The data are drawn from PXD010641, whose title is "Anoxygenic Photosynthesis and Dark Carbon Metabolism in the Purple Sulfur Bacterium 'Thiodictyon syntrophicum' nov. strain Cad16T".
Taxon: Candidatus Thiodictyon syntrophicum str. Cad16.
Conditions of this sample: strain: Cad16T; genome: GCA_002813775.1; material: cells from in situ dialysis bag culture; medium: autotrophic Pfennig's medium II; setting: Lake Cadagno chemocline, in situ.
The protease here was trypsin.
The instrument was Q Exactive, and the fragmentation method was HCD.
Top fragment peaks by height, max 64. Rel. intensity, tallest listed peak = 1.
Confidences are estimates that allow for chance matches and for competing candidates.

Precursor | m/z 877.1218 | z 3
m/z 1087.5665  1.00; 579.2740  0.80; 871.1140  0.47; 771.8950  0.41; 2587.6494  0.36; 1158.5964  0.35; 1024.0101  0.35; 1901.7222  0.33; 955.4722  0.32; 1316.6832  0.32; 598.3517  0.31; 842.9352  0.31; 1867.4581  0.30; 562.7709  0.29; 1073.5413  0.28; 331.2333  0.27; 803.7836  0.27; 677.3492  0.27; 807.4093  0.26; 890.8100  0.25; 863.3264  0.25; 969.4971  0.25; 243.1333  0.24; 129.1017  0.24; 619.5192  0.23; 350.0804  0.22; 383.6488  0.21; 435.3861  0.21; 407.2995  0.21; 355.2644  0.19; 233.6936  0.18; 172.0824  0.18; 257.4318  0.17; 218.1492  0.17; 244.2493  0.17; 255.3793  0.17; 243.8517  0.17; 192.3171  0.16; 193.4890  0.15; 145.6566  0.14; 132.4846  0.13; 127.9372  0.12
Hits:
- ELLQVHDSLELGHAAALEEGADIAK, very likely
Modified residues: none
Calculated mass: 2628.3395 Da
Precursor mass error: +1.5 ppm
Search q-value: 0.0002
Taxon: Candidatus Thiodictyon
Measured neutral mass: 2628.344 Da
Order taken from the database: E1-L2, L3-Q4, D7-H13, L17-D22, A24-K25
Peak assignments:
m/z 1087.5665  1.00 <y11>; 579.2740  0.80 <?>; 871.1140  0.47 <parent-H2O(3+)>; 771.8950  0.41 <b14(2+)>; 2587.6494  0.36 <?>; 1158.5964  0.35 <y12>; 1024.0101  0.35 <y20(2+)>; 1901.7222  0.33 <?>; 955.4722  0.32 <y19(2+)>; 1316.6832  0.32 <b12-H2O>; 598.3517  0.31 <?>; 842.9352  0.31 <b16(2+)>; 1867.4581  0.30 <?>; 562.7709  0.29 <?>; 1073.5413  0.28 <y21(2+)>; 331.2333  0.27 <y3>; 803.7836  0.27 <?>; 677.3492  0.27 <?>; 807.4093  0.26 <b15(2+)>; 890.8100  0.25 <?>; 863.3264  0.25 <?>; 969.4971  0.25 <?>; 243.1333  0.24 <b2>; 129.1017  0.24 <y1-H2O>; 619.5192  0.23 <?>; 350.0804  0.22 <?>; 383.6488  0.21 <?>; 435.3861  0.21 <?>; 407.2995  0.21 <?>; 355.2644  0.19 <?>; 233.6936  0.18 <?>; 172.0824  0.18 <?>; 257.4318  0.17 <?>; 218.1492  0.17 <y2>; 244.2493  0.17 <?>; 255.3793  0.17 <?>; 243.8517  0.17 <?>; 192.3171  0.16 <?>; 193.4890  0.15 <?>; 145.6566  0.14 <?>; 132.4846  0.13 <?>; 127.9372  0.12 <?>